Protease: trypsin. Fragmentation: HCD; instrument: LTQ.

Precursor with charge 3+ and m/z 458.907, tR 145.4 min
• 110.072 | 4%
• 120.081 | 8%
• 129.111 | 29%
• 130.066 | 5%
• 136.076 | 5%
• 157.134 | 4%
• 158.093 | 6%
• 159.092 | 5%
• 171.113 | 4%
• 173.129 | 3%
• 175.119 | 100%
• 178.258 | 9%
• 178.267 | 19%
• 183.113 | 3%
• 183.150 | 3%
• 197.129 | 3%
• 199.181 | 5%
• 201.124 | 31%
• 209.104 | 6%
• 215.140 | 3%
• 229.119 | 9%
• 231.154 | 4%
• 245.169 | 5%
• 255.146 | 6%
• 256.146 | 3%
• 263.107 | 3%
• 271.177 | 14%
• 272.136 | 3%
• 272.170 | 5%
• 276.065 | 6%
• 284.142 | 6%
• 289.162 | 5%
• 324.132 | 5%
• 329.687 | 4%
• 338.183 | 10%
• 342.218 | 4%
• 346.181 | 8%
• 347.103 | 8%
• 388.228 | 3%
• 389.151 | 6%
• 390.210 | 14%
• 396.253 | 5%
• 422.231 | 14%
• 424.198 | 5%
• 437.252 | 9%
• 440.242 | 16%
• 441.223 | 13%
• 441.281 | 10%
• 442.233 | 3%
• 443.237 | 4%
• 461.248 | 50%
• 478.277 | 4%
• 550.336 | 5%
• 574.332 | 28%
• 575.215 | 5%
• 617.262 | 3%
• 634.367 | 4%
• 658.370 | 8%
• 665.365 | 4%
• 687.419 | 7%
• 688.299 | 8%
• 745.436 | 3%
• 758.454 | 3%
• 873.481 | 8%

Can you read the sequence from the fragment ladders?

The precursor is at m/z 458.907, its charge is 3+, and its neutral mass is 1373.699 Da.

Stepping through the y ions from the C-terminus, beginning from water plus a proton (19.018):
y1 175.119: +156.101 = R
y2 289.162: +114.043 = N
y3 390.210: +101.048 = T
y4 461.248: +71.038 = A
y5 574.332: +113.084 = L/I
y6 687.419: +113.087 = L/I
y7 758.454: +71.035 = A
y8 873.481: +115.027 = D
The whole peptide (MH+) lies 501.23 above the last y ion, matching a gap, left open

b series | from N-terminus | start H+ (1.007):
b2 229.119: +228.112 = a gap that may be D + L/I, or E + V, or M + P (this step gives no order)
b ion 617.262: +388.143 = a gap, left open
b ion 688.299: +71.037 = A

Across the two ladders, b 229.119 to the complement of y 873.481: 273.11 = a gap that may be C(+57.02) + L/I, or S + W (this step gives no order)

Combined: [228.112][273.11]DALLATNR. These steps give only the mass of each gap. Leu and Ile weigh the same, so both are written L.

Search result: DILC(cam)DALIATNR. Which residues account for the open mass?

228.112 Da is DI, whose residues add up to 228.111.
273.11 Da is LC(cam), whose residues add up to 273.115.
Whole peptide: calculated 1373.697 Da, measured 1373.699.

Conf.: near certain
Peaks accounted for:
y1-NH3+	158.093
y1+	175.119
a2+	201.124
b2+	229.119
y2-NH3+	272.136
C(cam)D internal	276.065
y2+	289.162
C(cam)DA internal	347.103
LC(cam)D internal	389.151
y3+	390.210
y4-H2O+	443.237
y4+	461.248
y5+	574.332
b5+	617.262
y6+	687.419
b6+	688.299
y7+	758.454
y8+	873.481